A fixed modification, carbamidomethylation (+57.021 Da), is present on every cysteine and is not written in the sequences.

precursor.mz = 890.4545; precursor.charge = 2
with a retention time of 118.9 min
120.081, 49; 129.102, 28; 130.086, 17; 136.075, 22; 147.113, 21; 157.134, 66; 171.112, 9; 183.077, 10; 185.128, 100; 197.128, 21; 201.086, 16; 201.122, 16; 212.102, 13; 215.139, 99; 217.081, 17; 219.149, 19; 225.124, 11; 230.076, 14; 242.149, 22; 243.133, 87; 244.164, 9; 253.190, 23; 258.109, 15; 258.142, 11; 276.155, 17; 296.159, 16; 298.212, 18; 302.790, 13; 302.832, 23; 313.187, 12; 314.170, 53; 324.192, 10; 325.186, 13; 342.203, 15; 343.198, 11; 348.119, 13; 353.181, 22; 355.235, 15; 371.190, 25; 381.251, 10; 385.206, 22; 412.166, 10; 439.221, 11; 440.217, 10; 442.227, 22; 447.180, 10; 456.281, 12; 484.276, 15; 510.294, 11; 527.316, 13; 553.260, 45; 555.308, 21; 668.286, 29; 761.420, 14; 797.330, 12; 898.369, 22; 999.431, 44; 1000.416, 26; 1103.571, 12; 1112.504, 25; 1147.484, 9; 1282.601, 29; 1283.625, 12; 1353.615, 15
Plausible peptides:
1. LAIEAGLLTTEDNYEK [99%]
PTMs: none
Elemental formula: C78H126N18O29
Theoretical neutral mass: 1778.8938 Da
Share of listed intensity explained: 49%
Source protein: D-serine dehydratase (dsdA, B4EUC4)
Ions assigned: 185.13 b2; 157.13 a2; 314.17 AIE internal; 553.26 y4; 999.43 y8; 668.29 y5; 1282.60 y11; 129.10 y1-H2O; 371.19 IEAG internal; 1112.50 y9; 136.08 imm Y; 385.21 AIEA internal; 242.15 AGL internal; 898.37 y7; 147.11 y1; 555.31 b6; 298.21 b3; 276.16 y2; 130.09 y1-NH3; 296.16 AIE-H2O internal; 355.24 AGLL internal; 258.11 EAG internal; 527.32 a6; 797.33 y6; 258.14 y2-H2O; 439.22 y3

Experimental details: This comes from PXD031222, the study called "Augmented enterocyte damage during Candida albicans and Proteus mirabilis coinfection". The study covers Candida albicans and Proteus mirabilis HI4320. The sample: strain: HI4320; medium: KBM cell culture medium; treatment: none (unconditioned medium); time: 5 h. Protease for the digest: trypsin. Instrument | Q Exactive HF.